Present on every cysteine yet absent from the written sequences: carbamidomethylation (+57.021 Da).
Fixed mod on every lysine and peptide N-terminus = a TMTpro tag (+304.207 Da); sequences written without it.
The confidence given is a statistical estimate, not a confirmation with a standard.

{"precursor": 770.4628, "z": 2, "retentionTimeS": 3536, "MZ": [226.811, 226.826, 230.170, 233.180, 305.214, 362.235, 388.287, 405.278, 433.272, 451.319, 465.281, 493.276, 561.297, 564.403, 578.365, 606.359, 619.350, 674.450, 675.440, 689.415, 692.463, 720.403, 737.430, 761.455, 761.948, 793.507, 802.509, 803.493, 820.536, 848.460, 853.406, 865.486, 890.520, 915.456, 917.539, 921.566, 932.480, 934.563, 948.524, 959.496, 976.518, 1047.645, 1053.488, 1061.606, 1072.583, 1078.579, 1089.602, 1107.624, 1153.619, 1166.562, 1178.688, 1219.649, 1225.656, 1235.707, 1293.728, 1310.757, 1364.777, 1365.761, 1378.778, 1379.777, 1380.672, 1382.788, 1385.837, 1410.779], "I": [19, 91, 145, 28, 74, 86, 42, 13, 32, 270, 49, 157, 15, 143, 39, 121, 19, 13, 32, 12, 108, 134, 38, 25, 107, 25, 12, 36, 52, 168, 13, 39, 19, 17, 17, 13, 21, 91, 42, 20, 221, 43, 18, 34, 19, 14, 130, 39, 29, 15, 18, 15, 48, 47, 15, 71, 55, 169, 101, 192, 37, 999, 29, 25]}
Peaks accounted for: 451.319 = y1 +K | 564.403 = y2 +L | 692.463 = y3 +Q | 934.563 = y5 +NQ | 1047.645 = y6 +L | 1178.688 = y7 +M | 362.235 = b1 +G | 493.276 = b2 +M | 606.359 = b3 +L | 720.403 = b4 +N | 848.460 = b5 +Q | 976.518 = b6 +Q | 1089.602 = b7 +L | 674.450 = y3-H2O | 675.440 = y3-NH3 | 802.509 = y4-H2O | 803.493 = y4-NH3 | 917.539 = y5-NH3 | 959.496 = b6-NH3 | 1072.583 = b7-NH3 | 465.281 = a2 | 578.365 = a3 | 948.524 = a6 | 1061.606 = a7 | 761.455 = prec-H2O++ | 761.948 = prec-NH3++ | 305.214 = whole tag
Assignment: GMLNQQLK
Match confidence: secure, 99%
Formula: C55[13C]14H120N14[15N]4O18S
Theoretical neutral mass: 1538.9100 Da
Share of listed intensity explained: 46%
Bonds covered: 7 of 7
Measured neutral mass: 1538.911 Da
Order taken from the database: none
Further peaks fit a co-eluting peptide: AIAEYESEVAR [z=2] - 561.297 = y5 | 689.415 = b4 | 853.406 = y7 | 1053.488 = y9 | 1166.562 = y10

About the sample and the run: enzyme=trypsin. The measurements were made on Orbitrap Fusion Lumos.